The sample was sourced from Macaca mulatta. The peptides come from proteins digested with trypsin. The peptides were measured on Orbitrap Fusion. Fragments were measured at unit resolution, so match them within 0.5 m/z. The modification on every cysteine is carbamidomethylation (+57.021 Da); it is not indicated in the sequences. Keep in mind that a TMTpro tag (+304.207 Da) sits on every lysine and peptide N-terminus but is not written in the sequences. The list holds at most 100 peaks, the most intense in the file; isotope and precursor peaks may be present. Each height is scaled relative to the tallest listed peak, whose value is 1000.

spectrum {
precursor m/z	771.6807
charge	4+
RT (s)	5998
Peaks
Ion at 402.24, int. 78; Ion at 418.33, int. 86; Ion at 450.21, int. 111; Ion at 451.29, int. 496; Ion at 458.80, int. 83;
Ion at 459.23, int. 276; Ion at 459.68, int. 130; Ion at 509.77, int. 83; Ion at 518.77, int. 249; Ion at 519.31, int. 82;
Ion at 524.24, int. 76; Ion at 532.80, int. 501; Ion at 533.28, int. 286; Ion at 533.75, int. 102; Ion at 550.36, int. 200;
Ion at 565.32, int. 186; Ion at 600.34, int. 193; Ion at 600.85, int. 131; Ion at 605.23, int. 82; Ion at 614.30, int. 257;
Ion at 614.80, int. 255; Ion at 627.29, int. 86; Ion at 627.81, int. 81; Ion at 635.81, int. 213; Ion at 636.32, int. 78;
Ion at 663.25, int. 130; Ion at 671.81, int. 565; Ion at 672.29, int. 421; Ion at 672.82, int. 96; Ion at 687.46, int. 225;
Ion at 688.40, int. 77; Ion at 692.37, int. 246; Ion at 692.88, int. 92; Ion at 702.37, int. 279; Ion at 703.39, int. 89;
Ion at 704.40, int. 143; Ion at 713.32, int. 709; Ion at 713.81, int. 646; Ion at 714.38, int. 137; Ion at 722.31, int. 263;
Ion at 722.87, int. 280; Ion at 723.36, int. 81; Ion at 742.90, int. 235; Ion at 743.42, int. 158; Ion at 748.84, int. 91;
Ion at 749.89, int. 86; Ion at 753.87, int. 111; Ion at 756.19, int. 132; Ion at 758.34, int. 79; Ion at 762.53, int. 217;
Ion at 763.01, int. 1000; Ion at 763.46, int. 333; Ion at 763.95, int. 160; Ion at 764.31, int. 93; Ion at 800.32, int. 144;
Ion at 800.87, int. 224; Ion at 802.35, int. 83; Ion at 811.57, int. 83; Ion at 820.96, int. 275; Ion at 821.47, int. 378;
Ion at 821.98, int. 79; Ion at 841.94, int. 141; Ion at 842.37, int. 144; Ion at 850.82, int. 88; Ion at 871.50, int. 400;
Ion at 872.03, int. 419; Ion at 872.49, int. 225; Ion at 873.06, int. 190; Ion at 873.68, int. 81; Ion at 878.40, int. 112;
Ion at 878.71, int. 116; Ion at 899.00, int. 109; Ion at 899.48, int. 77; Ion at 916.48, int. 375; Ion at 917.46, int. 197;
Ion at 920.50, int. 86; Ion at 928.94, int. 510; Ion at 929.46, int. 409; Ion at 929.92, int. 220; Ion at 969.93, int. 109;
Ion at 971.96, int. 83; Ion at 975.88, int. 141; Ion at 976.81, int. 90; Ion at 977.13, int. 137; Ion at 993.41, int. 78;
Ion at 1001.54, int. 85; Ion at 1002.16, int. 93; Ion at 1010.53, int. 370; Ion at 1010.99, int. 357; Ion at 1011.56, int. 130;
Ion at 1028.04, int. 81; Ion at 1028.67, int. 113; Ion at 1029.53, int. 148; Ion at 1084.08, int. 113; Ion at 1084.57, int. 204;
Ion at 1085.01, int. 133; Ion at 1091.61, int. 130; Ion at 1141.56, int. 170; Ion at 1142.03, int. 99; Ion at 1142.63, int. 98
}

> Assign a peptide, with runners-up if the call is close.
* LFHTNFYDTVGTIQLINDHVK (secure)

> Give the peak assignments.
451.29 = y1 | 550.36 = y2 | 687.46 = y3 | 802.35 = y4 | 916.48 = y5 | 1029.53 = y6 | 636.32 = y8²⁺ | 742.90 = y10²⁺ | 821.47 = y12²⁺ | 871.50 = y13²⁺ | 928.94 = y14²⁺ | 1010.53 = y15²⁺ | 1084.08 = y16²⁺ | 418.33 = b1 | 565.32 = b2 | 702.37 = b3 | 532.80 = b6²⁺ | 671.81 = b8²⁺ | 1028.04 = b15²⁺ | 1141.56 = b17²⁺ or y17²⁺ | 688.40 = y3 M+1 | 703.39 = b3 M+1

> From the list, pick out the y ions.
y1, y2, y3, y4, y5, y6, y8, y10, y12, y13, y14, y15 and y16.